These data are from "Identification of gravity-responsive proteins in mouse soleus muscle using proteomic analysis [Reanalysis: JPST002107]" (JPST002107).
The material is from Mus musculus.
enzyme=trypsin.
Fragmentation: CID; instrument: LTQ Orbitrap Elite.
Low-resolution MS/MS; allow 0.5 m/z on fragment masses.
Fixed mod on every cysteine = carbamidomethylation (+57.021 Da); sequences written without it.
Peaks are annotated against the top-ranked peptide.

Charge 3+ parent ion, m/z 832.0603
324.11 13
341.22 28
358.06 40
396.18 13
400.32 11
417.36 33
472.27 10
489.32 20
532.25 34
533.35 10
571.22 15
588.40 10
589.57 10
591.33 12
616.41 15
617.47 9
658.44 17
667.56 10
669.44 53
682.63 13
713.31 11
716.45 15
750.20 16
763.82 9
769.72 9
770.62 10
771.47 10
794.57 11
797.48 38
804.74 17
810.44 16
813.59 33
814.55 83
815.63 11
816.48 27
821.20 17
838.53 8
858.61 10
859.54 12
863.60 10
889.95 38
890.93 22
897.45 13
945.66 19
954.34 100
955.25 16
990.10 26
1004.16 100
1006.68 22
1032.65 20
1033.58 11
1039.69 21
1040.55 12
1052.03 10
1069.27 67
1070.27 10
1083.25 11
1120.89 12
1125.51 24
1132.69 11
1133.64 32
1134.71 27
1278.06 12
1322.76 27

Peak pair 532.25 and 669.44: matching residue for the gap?
The step is 137.19; histidine (H) has residue mass 137.06 and matches it.

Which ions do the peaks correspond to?
341.22 b(3)-NH3; 400.32 y(4)-NH3; 417.36 y(4); 472.27 b(4)-NH3; 489.32 b(4); 532.25 y(5); 533.35 y(5) M+1; 588.40 b(5); 669.44 y(6); 716.45 b(6); 816.48 y(14)^2; 863.60 b(7); 889.95 y(15)^2; 945.66 y(8); 954.34 y(16)^2; 1032.65 y(9); 1033.58 y(9) M+1; 1039.69 b(17)^2; 1069.27 y(18)^2; 1133.64 y(19)^2

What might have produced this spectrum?
NNEMVQFNTDRISLYHDNAGR (99%)

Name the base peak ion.
That's y(16)^2 at m/z 954.34, in other words the last 16 residues (QFNTDRISLYHDNAGR), charge 2+.

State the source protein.
Myotilin (Myot, Q9JIF9), residues 383 to 403.

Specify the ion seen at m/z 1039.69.
The identity of the m/z 1039.69 peak is b(17)^2: the first 17 residues (NNEMVQFNTDRISLYHD), charge 2+.